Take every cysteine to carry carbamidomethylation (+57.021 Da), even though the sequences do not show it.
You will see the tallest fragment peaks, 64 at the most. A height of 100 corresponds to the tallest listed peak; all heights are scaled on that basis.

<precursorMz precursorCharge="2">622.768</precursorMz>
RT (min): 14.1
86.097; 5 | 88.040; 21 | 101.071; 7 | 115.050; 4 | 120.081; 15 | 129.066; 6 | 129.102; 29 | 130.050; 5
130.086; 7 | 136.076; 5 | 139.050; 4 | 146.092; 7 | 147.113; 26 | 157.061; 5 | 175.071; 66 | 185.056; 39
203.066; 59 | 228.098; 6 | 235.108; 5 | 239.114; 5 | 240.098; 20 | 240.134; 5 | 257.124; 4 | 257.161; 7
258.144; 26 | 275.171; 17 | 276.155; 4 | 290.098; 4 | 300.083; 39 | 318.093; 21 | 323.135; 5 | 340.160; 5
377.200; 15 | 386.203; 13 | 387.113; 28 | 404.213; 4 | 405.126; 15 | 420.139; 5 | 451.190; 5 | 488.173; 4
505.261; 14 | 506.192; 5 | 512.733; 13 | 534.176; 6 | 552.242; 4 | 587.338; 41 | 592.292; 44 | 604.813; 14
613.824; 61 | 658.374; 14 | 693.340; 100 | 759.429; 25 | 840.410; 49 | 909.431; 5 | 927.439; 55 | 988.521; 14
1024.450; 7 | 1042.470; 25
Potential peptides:
1) DSDSFTSTEQK (very strong)
Elemental formula: C50H77N13O24; Calculated mass: 1243.5204 Da; Bonds covered: 9 of 10; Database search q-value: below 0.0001; Protein: Laminin subunit beta-1 (NEZAVI_LOCUS4584, A0A9P0H486); Taxon: Nezara viridula; Measured neutral mass: 1243.521 Da
Matched peaks: [(88.040, "a1"), (101.071, "imm(Q)"), (120.081, "imm(F)"), (129.102, "y1-H2O"), (130.086, "y1-NH3"), (147.113, "y1"), (175.071, "a2"), (185.056, "b2-H2O"), (203.066, "b2"), (235.108, "int. SF"), (257.161, "y2-H2O"), (258.144, "y2-NH3"), (275.171, "y2"), (290.098, "a3"), (300.083, "b3-H2O"), (318.093, "b3"), (386.203, "y3-H2O"), (387.113, "b4-H2O"), (404.213, "y3"), (405.126, "b4"), (505.261, "y4"), (512.733, "y9-H2O²⁺"), (592.292, "y5"), (693.340, "y6"), (840.410, "y7"), (909.431, "y8-H2O"), (927.439, "y8"), (1024.450, "y9-H2O"), (1042.470, "y9")]
Probably co-isolated: QQTQTAPLTEK, 2+, precursor 622.83. Ions: b2 257.124, y2 276.155, y3 377.200, y5 587.338, y6 658.374, y7 759.429

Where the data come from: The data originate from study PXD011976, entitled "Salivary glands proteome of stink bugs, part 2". Species sampled: Nezara viridula. The sample: material: salivary glands; sex and stage: mature female; extract: soluble protein extract, trypsin digest. Digest: trypsin. MS instrument: Q Exactive Plus.